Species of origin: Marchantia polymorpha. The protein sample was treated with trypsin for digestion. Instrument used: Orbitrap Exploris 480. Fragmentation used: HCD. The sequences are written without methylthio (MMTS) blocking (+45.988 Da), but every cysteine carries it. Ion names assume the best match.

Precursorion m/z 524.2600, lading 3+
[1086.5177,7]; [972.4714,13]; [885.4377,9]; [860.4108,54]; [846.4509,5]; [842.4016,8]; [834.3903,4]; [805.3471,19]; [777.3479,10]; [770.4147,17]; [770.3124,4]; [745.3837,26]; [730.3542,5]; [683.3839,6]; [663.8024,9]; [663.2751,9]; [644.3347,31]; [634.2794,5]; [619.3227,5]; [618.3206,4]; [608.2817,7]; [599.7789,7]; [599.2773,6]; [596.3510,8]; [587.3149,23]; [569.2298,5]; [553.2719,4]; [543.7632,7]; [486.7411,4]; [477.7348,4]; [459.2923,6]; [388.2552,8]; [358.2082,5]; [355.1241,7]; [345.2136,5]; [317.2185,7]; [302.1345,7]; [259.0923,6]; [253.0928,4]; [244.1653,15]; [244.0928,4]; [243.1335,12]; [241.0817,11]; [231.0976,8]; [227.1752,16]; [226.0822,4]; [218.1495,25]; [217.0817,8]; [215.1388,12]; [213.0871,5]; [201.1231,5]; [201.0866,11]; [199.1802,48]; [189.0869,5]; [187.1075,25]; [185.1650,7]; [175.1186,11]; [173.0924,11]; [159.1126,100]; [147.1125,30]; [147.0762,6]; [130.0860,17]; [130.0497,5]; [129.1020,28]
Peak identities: 159.1126 = y3^2+, 199.1802 = a2, 147.1125 = y1, 129.1020 = y1-18, 218.1495 = y2, 770.4147 = y8, 130.0860 = y1-17, 227.1752 = b2, 972.4714 = y10, 243.1335 = internal LE, 215.1388 = internal LE-28, 241.0817 = internal EE-18, 663.8024 = y13-18^2+, 885.4377 = y9, 596.3510 = y6, 231.0976 = internal EE-28, 388.2552 = y4, 608.2817 = y12^2+, 317.2185 = y3, 599.7789 = y12-18^2+ isotope, 543.7632 = y11^2+, 1086.5177 = y11, 459.2923 = y5, 259.0923 = internal EE, 683.3839 = y7, 599.2773 = y12-18^2+, 201.1231 = y2-17, 486.7411 = y10^2+, 477.7348 = y10-18^2+, 226.0822 = internal EN-18, 244.0928 = internal EN
Candidates, best first:
1. ILEENSDSSHAAVAK (confidence 99%)
Formula: C65H107N19O26
Calculated mass: 1569.7635 Da
Mass error: -3.4 ppm
Explained intensity: 56%
Cleavages seen: 13 of 14
Measured neutral mass: 1569.758 Da